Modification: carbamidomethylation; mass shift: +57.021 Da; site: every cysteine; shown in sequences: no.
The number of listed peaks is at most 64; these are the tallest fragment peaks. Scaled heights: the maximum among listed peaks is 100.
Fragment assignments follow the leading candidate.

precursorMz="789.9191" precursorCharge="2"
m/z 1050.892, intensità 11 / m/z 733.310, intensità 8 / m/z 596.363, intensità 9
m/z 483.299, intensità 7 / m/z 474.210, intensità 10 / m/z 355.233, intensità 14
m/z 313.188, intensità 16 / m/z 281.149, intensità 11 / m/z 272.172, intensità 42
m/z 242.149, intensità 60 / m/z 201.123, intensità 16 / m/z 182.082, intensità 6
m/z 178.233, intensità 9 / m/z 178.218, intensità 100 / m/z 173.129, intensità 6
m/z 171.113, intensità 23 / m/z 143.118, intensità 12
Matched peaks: 182.082 = y1 | 281.149 = y2 | 171.113 = b2 | 242.149 = b3 | 355.233 = b4 | 143.118 = a2 | 313.188 = internal-ALQ | 474.210 = internal-CK(gg)A
Candidate: GIALQLCK(gg)AGATVY (prob. 0.90)
Modifications: a diglycine remnant of ubiquitin on K8 | Theoretical neutral mass: 1577.8236 Da | Precursor error: +0.1 ppm | Bond coverage: 5 of 13 | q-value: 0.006 | Protein: Dehydrogenase/reductase SDR family member 1 (DHRS1, Q96LJ7) | Residues: 22-35 | Specificity: one end was not made by the enzyme | Residues whose order the peaks leave open: G1-I2, Q5-T12

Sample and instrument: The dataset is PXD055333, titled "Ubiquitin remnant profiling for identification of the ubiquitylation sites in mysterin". Origin (species): Homo sapiens. Experimental condition: strain: HEK293T; material: cells; genotype: mysterin RING finger and ATPase mutant (H4014N/K2426A/K2775A) overexpression; extract: K-ε-GG ubiquitin remnant peptide enrichment. The peptides result from digestion with trypsin. Acquired on Orbitrap Fusion Lumos with HCD.